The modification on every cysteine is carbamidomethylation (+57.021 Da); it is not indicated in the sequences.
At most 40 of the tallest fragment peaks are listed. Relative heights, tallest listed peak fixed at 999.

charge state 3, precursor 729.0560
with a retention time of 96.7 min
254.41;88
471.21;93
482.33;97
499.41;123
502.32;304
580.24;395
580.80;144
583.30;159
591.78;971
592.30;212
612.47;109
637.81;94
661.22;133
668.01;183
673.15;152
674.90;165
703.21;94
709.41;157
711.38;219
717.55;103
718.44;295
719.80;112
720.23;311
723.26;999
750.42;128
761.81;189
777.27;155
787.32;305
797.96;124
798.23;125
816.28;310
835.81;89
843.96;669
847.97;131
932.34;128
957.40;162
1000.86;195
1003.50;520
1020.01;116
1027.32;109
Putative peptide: GQSLILVEADRPGVSATSVGTK - 99%
Modified residues: none; Elemental formula: C93H161N27O33; Monoisotopic mass: 2184.1750 Da; Intensity explained: 71%; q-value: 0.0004; Protein: Acyl-CoA dehydrogenase domain-containing protein (dsmv_0664, S7UPL1); Organism: Desulfococcus multivorans; Residues whose order the peaks leave open: G1-Q2, P12-V14, S18-T21
Peak assignments:
254.41;88 "unknown"
471.21;93 "unknown"
482.33;97 "b5-NH3"
499.41;123 "b5"
502.32;304 "y11 2+"
580.24;395 "y12 2+"
580.80;144 "unknown"
583.30;159 "unknown"
591.78;971 "b11 2+"
592.30;212 "y6"
612.47;109 "b6"
637.81;94 "y13 2+"
661.22;133 "unknown"
668.01;183 "unknown"
673.15;152 "y14 2+"
674.90;165 "unknown"
703.21;94 "unknown"
709.41;157 "b14-H2O 2+"
711.38;219 "b7"
717.55;103 "unknown"
718.44;295 "b14 2+"
719.80;112 "unknown"
720.23;311 "unknown"
723.26;999 "prec-H2O 3+"
750.42;128 "y8"
761.81;189 "b15 2+"
777.27;155 "unknown"
787.32;305 "y16 2+"
797.96;124 "unknown"
798.23;125 "unknown"
816.28;310 "unknown"
835.81;89 "unknown"
843.96;669 "y17 2+"
847.97;131 "b17 2+"
932.34;128 "unknown"
957.40;162 "y19 2+"
1000.86;195 "y20 2+"
1003.50;520 "y11"
1020.01;116 "b21 2+"
1027.32;109 "unknown"

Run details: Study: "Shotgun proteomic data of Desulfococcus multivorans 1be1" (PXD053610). The sample material stems from Desulfococcus multivorans DSM 2059. Recorded for this sample: strain: 1be1 (DSM 2059); material: cells; extract: whole-cell lysate, tryptic digest (soluble proteins, shotgun). Enzyme used for proteolysis: trypsin. Acquisition was done on Bruker Daltonics amaZon series. Fragment m/z values are accurate only to about 0.5.